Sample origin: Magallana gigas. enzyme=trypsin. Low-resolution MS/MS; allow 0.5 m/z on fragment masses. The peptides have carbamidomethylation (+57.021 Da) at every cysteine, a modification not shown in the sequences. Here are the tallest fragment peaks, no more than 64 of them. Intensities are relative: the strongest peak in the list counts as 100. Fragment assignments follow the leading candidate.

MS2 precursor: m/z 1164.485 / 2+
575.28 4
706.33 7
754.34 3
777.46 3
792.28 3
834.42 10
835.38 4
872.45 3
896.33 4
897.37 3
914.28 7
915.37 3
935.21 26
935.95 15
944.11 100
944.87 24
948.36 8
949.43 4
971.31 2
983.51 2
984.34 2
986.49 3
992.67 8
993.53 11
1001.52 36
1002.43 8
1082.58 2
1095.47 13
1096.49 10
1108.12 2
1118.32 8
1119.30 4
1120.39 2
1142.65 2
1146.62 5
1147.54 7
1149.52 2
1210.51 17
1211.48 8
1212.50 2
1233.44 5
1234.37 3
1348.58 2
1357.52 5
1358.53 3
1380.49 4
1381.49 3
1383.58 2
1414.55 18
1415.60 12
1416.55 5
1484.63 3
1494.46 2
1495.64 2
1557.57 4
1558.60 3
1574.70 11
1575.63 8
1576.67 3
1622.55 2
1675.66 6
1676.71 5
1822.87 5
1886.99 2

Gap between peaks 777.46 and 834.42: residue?
A residue mass of 57.02, that of glycine (G), matches the observed gap of 56.96.

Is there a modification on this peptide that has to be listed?
No, there is none to report.

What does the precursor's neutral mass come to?
In daltons, 2326.955, from (m/z − 1.00728) × 2.

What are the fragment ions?
575.28 y(5), 706.33 y(6), 754.34 b(6), 777.46 y(7), 834.42 y(8), 835.38 y(8) isotope, 896.33 b(7)-18, 914.28 b(7), 915.37 b(7) isotope, 944.11 y(17)^2, 948.36 y(9), 949.43 y(9) isotope, 971.31 b(8), 1001.52 y(18)^2, 1095.47 y(10), 1096.49 y(10) isotope, 1118.32 b(9), 1119.30 b(9) isotope, 1210.51 y(11), 1211.48 y(11) isotope, 1233.44 b(10), 1234.37 b(10) isotope, 1357.52 y(12), 1358.53 y(12) isotope, 1380.49 b(11), 1381.49 b(11) isotope, 1414.55 y(13), 1415.60 y(13) isotope, 1494.46 b(12), 1495.64 b(12) isotope, 1557.57 y(14)-17, 1558.60 y(14)-17 isotope, 1574.70 y(14), 1575.63 y(14) isotope, 1622.55 b(14), 1675.66 y(15), 1676.71 y(15) isotope

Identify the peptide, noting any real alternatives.
1) YYDPNTCGFDFNGAMEDIAK (99%)

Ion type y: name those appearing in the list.
y5, y6, y7, y8, y9, y10, y11, y12, y13, y14, y15, y17 and y18.

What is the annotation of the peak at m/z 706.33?
It is y(6) at m/z 706.33: the last 6 residues (MEDIAK), charge 1+.

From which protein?
Aspartate aminotransferase (A0A8W8JXT7), residues 180 to 199 (shared; other genes: 5).